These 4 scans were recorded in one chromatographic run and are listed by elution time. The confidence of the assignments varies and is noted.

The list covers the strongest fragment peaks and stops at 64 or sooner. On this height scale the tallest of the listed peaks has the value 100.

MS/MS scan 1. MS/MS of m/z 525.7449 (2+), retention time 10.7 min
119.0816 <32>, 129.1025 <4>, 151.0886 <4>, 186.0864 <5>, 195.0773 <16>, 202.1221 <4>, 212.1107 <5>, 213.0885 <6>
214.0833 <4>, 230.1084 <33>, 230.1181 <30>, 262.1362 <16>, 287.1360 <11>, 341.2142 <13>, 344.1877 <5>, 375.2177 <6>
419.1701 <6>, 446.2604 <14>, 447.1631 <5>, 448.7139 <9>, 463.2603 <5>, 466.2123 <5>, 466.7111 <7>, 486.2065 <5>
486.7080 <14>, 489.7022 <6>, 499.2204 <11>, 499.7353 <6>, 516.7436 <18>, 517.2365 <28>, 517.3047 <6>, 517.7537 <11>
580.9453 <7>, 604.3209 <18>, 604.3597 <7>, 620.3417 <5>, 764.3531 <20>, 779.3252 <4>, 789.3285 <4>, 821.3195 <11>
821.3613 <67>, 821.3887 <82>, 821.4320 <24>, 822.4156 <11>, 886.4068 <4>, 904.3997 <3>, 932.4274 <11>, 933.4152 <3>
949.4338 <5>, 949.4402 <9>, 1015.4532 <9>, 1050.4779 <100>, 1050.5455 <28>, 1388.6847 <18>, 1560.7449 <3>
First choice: no reliable match
Observed mass: 1049.475 Da

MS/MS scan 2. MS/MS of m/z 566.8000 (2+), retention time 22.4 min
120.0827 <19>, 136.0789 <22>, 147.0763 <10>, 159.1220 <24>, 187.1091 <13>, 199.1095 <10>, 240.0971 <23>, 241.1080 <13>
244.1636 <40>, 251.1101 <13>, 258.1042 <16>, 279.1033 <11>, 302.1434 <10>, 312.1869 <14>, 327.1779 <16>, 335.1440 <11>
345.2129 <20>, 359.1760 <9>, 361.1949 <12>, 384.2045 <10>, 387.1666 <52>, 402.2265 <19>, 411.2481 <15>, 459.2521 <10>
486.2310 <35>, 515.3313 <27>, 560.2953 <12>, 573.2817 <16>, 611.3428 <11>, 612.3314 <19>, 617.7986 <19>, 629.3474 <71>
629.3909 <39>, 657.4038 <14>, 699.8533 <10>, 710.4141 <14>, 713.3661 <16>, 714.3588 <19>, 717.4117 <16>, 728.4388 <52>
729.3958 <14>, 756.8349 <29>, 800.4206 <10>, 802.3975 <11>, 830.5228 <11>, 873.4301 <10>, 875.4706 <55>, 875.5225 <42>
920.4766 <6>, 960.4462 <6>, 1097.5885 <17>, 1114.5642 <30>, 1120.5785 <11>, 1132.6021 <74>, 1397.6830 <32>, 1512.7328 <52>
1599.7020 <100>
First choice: EQFVNLGTPK, 98%
Modifications: none
Observed mass: 1131.585 Da
Fragment assignments:
y2: 244.1636
y3: 345.2129
y4: 402.2265
y5: 515.3313
y6: 629.3474
y7: 728.4388
y8: 875.5225
b2: 258.1042
y6-H2O: 611.3428
y6-NH3: 612.3314
y7-H2O: 710.4141
b2-H2O: 240.0971
b3-H2O: 387.1666
b4-H2O: 486.2310
b6-H2O: 713.3661
b6-NH3: 714.3588
parent: 1132.6021
imm. F: 120.0827

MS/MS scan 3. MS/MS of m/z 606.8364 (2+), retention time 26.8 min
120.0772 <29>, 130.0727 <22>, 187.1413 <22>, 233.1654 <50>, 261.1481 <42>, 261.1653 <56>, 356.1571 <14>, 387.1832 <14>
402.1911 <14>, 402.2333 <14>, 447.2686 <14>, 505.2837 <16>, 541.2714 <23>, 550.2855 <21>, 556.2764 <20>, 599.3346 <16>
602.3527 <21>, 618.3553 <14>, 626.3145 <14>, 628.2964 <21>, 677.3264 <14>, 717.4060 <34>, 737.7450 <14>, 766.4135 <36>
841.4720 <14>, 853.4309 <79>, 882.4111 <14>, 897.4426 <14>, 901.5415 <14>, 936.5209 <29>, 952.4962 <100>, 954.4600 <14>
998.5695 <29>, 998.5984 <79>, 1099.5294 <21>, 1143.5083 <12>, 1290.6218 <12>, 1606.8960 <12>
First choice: IFVSGNLSTFK, 85%
Modifications: none
Observed mass: 1211.658 Da
Fragment assignments:
y7: 766.4135
y8: 853.4309
y9: 952.4962
y10++: 550.2855
b2: 261.1653
b4: 447.2686
y10-H2O++: 541.2714
a2: 233.1654

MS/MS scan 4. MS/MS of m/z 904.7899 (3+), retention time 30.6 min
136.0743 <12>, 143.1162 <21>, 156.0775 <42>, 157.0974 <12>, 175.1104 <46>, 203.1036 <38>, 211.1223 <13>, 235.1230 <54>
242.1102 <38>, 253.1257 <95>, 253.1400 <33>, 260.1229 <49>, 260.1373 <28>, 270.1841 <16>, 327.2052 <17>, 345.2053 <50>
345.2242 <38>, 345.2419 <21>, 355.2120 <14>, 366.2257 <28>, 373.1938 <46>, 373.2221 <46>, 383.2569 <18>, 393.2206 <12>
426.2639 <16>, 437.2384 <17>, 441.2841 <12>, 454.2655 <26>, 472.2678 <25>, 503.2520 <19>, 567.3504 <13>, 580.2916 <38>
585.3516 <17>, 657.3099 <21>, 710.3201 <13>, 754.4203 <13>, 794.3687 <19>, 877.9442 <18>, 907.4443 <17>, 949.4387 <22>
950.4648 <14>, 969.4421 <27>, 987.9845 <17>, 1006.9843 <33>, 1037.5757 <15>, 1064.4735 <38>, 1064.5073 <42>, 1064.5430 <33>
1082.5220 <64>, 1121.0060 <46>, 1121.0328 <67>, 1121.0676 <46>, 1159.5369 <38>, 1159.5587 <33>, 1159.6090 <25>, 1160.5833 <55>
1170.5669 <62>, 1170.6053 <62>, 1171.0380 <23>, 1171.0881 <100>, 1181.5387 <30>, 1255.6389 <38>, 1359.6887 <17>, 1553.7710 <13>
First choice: no peptide assigned
Observed mass: 2711.348 Da

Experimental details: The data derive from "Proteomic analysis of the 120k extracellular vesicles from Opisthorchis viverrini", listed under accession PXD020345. organism=Opisthorchis viverrini. Vesicles from adult fluke culture medium purified by ultracentrifugation and an iodixanol gradient; trypsin shaving, sonication cargo release, Triton/SDS membrane solubilisation; in-gel digestion (5 slices); Eksigent nanoLC C18, TripleTOF 6600, positive mode, information-dependent acquisition. The sample: material: 120k extracellular vesicles from adult worm excretory/secretory products; medium: RPMI 1640 with 1% glucose; extract: intravesicular cargo proteins (sonication release); fraction: gel slice 3. The protease here was trypsin. The experiment used TripleTOF 6600 as its mass spectrometer.